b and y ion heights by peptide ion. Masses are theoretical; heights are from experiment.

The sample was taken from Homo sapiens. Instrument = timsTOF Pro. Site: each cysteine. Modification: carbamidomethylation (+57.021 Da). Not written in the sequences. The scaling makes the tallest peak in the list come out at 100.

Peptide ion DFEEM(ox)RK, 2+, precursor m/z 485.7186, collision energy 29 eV
263.103 48 b(2)
392.145 26 b(3)
450.249 49 y(3)
579.292 50 y(4)
708.334 100 y(5)

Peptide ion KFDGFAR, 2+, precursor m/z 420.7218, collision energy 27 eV
246.156 26 y(2)
393.224 37 y(3)
450.246 43 y(4)
565.273 100 y(5)
595.287 14 b(5)
712.341 39 y(6)

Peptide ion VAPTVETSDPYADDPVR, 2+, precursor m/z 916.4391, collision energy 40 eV
371.240 79 y(3)
486.267 33 y(4)
597.324 22 b(6)
672.331 99 y(6)
698.372 32 b(7)
900.431 78 b(9)
932.447 44 y(8)
1047.474 24 y(9)
1134.506 43 y(10)
1235.554 51 y(11)
1364.596 100 y(12)

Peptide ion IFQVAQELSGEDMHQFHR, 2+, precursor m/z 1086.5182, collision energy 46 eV
559.324 70 b(5)
587.305 100 y(4)
687.382 22 b(6)
855.404 44 y(6)
1156.495 72 y(9)
1356.611 20 y(11)

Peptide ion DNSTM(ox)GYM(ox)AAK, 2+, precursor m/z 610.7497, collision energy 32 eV
289.187 79 y(3)
317.109 45 b(3)
436.222 100 y(4)
656.307 91 y(6)
803.343 91 y(7)
991.422 10 y(9)

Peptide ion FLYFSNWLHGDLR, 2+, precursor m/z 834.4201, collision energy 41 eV
261.160 13 b(2)
288.203 64 y(2)
403.230 17 y(3)
424.223 23 b(3)
460.251 54 y(4)
571.292 24 b(4)
597.310 100 y(5)
658.324 12 b(5)
710.394 49 y(6)
772.366 9 b(6)
896.474 43 y(7)
958.446 7 b(7)
1010.517 44 y(8)
1071.530 9 b(8)
1097.549 79 y(9)
1208.589 10 b(9)
1244.617 23 y(10)
1265.610 10 b(10)
1380.637 13 b(11)
1407.680 12 y(11)

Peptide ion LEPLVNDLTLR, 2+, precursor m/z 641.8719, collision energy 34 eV
389.251 59 y(3)
502.335 36 y(4)
617.362 41 y(5)
731.405 100 y(6)
830.473 62 y(7)
943.557 19 y(8)
1040.610 72 y(9)

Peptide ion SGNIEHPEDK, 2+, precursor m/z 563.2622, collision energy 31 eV
488.235 81 y(4)
625.294 58 y(5)
638.289 69 b(6)
735.342 100 b(7)
754.337 64 y(6)
867.421 62 y(7)
981.464 92 y(8)
1038.485 57 y(9)

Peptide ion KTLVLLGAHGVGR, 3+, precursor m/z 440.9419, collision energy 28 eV
263.148 71 y(5)++
331.209 47 y(3)
383.720 36 y(8)++
388.230 100 y(4)
442.302 41 b(4)
489.796 44 y(10)++
525.289 37 y(5)
555.386 41 b(5)
596.326 24 y(6)
653.348 19 y(7)
725.492 41 b(7)
766.432 86 y(8)
879.516 10 y(9)
978.584 14 y(10)
1091.668 29 y(11)